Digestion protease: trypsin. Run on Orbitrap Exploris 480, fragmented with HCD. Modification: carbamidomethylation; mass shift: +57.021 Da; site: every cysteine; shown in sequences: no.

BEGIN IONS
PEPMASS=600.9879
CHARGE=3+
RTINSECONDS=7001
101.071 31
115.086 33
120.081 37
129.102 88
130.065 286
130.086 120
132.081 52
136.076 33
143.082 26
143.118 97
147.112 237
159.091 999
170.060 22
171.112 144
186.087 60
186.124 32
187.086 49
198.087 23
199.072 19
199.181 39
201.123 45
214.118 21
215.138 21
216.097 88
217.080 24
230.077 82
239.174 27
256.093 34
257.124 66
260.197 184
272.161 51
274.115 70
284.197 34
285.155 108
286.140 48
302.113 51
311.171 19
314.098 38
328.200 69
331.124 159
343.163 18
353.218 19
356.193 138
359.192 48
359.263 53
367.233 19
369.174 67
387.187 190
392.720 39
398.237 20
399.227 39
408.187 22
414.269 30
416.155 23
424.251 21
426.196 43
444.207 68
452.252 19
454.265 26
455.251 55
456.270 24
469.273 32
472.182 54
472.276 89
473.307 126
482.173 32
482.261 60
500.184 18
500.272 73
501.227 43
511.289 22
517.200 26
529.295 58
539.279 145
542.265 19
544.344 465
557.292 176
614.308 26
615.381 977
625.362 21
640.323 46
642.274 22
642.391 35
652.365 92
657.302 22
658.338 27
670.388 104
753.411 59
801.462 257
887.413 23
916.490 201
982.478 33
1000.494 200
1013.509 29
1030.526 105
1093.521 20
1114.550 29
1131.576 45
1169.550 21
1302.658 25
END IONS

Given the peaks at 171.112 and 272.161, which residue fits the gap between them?
The gap comes to 101.049. The residue that fits is threonine (T), residue mass 101.048.

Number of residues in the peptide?
Peptide length = 17 residues.

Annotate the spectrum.
147.11	y1
260.20	y2
359.26	y3
473.31	y4
544.34	y5
615.38	y6
801.46	y7
916.49	y8
1030.53	y9
1131.58	y10
171.11	b2
272.16	b3
387.19	b4
500.27	b5
557.29	b6
1000.49	b10
129.10	y1-18
130.09	y1-17
392.72	y7-17^2
1013.51	y9-17
1114.55	y10-17
369.17	b4-18
482.26	b5-18
539.28	b6-18
652.37	b7-18
753.41	b8-18
982.48	b10-18
1169.55	b11-17
143.12	a2
359.19	a4
472.28	a5
529.30	a6
115.09	AA-28 internal
143.08	AA internal
186.09	AN internal
186.12	NV-28 internal
198.09	TN-18 internal
199.07	TD-18 internal
214.12	NV internal
215.14	LT internal
216.10	TN internal
217.08	TD internal
230.08	ND internal
257.12	AAN internal
284.20	LGL internal
285.16	ANV internal
286.14	DLG internal
302.11	DW internal
331.12	TND internal
356.19	AANV internal
398.24	ANVI internal
416.16	NDW internal
444.21	LTND internal
517.20	TNDW internal
159.09	Imm-W

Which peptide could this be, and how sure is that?
* IGTDLGLTNDWAANVIK [99%]

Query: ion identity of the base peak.
m/z 159.091 = Imm-W; the immonium ion of tryptophan.

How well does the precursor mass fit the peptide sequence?
Using the theoretical m/z of 600.9879, one obtains an error of +0.1 ppm.

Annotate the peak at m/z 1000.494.
m/z 1000.494 is b10: the first 10 residues (IGTDLGLTND), charge 1+.